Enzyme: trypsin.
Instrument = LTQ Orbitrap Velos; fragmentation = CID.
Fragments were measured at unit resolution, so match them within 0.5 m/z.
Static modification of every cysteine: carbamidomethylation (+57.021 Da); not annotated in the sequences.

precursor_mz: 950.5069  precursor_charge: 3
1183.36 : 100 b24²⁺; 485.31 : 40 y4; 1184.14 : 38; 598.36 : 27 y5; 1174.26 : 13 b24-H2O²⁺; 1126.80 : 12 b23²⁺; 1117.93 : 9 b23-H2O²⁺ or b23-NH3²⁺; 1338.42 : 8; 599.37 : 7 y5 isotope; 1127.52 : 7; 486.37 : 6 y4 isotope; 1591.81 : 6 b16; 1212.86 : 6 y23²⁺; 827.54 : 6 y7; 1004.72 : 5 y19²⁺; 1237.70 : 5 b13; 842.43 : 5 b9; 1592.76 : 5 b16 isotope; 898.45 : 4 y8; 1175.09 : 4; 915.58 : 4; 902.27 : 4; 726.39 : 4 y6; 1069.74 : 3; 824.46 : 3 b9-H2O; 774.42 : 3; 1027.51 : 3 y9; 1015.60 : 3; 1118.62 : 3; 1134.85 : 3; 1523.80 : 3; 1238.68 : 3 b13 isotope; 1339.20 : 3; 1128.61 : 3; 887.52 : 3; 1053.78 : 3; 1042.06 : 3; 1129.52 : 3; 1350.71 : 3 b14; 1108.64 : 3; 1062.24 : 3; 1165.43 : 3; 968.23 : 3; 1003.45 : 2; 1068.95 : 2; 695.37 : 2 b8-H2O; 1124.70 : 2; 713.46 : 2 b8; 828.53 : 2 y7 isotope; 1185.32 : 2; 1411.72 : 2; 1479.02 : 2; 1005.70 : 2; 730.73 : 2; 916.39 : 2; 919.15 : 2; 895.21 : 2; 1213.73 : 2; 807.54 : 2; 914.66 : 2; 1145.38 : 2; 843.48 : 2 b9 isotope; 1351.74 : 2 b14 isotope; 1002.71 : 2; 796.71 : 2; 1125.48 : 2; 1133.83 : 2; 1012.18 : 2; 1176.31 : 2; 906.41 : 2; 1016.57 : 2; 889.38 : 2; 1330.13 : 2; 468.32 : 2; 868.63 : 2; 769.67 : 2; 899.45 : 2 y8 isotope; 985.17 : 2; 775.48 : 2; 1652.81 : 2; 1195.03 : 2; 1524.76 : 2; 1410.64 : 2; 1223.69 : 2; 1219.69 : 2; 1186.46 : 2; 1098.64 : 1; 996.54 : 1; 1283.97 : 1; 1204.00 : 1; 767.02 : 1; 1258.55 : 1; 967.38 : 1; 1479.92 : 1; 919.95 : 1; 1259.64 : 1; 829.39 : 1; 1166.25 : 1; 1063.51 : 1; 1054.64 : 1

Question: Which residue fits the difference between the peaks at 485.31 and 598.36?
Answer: The gap is 113.05, which matches leucine or isoleucine (L/I), residue mass 113.08.

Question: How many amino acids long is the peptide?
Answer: The peptide is 28 residues long.

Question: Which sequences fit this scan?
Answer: GIIAAGTEEPNAILQIGSSEATQIPNVR
Confidence: highly likely, 90%
Competing matches: nothing close

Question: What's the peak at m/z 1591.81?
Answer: The ion at m/z 1591.81 is b16, corresponding to the first 16 residues (GIIAAGTEEPNAILQI), charge 1+.

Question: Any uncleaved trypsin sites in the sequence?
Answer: No missed cleavages.

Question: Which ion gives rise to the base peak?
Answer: The ion at m/z 1183.36 is b24²⁺, corresponding to the first 24 residues (GIIAAGTEEPNAILQIGSSEATQI), charge 2+.